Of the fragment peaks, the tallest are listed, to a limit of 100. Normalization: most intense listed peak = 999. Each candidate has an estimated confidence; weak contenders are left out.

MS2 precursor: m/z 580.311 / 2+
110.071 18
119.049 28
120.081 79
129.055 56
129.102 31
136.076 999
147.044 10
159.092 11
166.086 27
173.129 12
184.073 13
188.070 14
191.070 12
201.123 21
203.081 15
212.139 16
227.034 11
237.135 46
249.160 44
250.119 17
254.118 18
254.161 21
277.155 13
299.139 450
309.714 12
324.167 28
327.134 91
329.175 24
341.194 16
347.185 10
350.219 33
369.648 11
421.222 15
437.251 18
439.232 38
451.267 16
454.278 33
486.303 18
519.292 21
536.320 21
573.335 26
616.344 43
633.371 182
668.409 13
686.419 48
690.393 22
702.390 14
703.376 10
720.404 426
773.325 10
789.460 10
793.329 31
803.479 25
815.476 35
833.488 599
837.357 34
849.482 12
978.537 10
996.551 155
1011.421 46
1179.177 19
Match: YYISPRITF
Match confidence: 0.60
Could also be: YYISPRLTF (0.35)
Observed mass: 1158.607 Da
Labelled peaks (best match): 120.081: immonium F, 136.076: immonium Y, 166.086: y1, 173.129: internal-IS-CO, 201.123: internal-IS, 249.160: internal-YI-CO, 254.161: internal-PR, 277.155: internal-YI, 299.139: a2, 327.134: b2, 341.194: internal-SPR, 454.278: internal-ISPR, 519.292: y4-NH3, 536.320: y4, 616.344: y5-NH3, 633.371: y5, 702.390: y6-H2O, 703.376: y6-NH3, 720.404: y6, 815.476: y7-H2O, 833.488: y7, 978.537: y8-H2O, 996.551: y8

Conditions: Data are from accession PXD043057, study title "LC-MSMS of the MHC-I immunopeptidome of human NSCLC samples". The specimen is from Homo sapiens. Recorded for this sample: material: lung tumor tissue; clinical group: non-small cell lung carcinoma; extract: MHC class I immunoprecipitation (W6/32), eluted peptides. There was no protease digestion in this experiment. Instrument = orbitrap.